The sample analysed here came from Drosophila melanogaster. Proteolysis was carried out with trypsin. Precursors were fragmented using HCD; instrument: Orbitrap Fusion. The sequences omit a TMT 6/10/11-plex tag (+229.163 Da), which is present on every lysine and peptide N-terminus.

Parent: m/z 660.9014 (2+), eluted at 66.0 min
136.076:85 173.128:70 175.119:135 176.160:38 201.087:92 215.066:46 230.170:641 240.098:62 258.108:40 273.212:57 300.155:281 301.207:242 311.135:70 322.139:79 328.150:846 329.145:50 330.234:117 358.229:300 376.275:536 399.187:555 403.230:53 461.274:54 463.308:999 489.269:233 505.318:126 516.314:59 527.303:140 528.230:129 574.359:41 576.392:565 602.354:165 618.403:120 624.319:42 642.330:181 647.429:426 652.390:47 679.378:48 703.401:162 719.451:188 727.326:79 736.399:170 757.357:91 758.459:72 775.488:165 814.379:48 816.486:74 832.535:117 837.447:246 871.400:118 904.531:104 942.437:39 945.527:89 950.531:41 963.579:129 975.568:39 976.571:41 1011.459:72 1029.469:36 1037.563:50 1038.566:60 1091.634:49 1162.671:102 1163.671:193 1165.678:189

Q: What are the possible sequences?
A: QMLTLEK [99%]

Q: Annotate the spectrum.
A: 376.275 (y1), 505.318 (y2), 618.403 (y3), 719.451 (y4), 832.535 (y5), 963.579 (y6), 358.229 (b1), 489.269 (b2), 602.354 (b3), 703.401 (b4), 816.486 (b5), 945.527 (b6), 330.234 (a1), 461.274 (a2), 574.359 (a3), 652.390 (parent-NH3²⁺), 230.170 (cleaved tag)
Probable second peptide in the scan: APEDDGGASITGYIVER (3+), giving 175.119 (y1), 403.230 (y3), 516.314 (y4), 527.303 (b3), 642.330 (b4), 679.378 (y5), 736.399 (y6), 757.357 (b5), 814.379 (b6), 837.447 (y7), 871.400 (b7), 942.437 (b8), 950.531 (y8), 1029.469 (b9), 1037.563 (y9)